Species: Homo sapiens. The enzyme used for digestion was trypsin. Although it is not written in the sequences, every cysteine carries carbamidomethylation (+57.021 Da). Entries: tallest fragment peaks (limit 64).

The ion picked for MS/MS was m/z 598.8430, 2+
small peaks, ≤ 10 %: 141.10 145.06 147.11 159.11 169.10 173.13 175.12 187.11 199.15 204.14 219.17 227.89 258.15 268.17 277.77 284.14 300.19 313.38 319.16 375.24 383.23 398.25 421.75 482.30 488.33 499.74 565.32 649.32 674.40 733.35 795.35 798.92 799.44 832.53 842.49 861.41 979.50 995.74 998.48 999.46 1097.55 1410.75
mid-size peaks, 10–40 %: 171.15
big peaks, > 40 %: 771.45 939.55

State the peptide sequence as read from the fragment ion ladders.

For precursor m/z 598.8430 and charge 2+: neutral mass 1195.671 Da.

y-ion ladder, read starting at the C-terminus, from H2O plus a proton (19.018):
y1 175.12: +156.10 = R
y3 375.24: +200.12 = a gap that may be L/I + S, or T + V (this step gives no order)
y4 488.33: +113.09 = L/I
y5 674.40: +186.07 = W
y6 771.45: +97.05 = P
y7 842.49: +71.04 = A
y8 939.55: +97.06 = P
Taking the last y ion from MH+ leaves 257.13 = a gap that may be A + W, or E + K (this step gives no order)

Reading the b ions from the N-terminus, with a proton (1.007) as the start:
b2 145.06: +144.05 = a gap that may be G + S (this step gives no order)
b3 258.15: +113.09 = L/I

Together the steps give <gap 144.05>LPAPWL<gap 200.12>R, with each open stretch written as its mass. Mass does not tell L from I, so L stands for either.

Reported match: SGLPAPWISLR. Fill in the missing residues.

SG weighs 144.053, for the gap of 144.05.
SL weighs 200.116, for the gap of 200.12.
Calculated mass 1195.671 Da; observed 1195.671 Da.

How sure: 99%
Fragment matches: 175.12 -> y1, 375.24 -> y3, 488.33 -> y4, 674.40 -> y5, 771.45 -> y6, 842.49 -> y7, 421.75 -> y7^2, 939.55 -> y8, 145.06 -> b2, 258.15 -> b3, 141.10 -> int(PA-CO), 169.10 -> int(PA), 268.17 -> int(GLP), 284.14 -> int(PW), 565.32 -> int(PAPWI)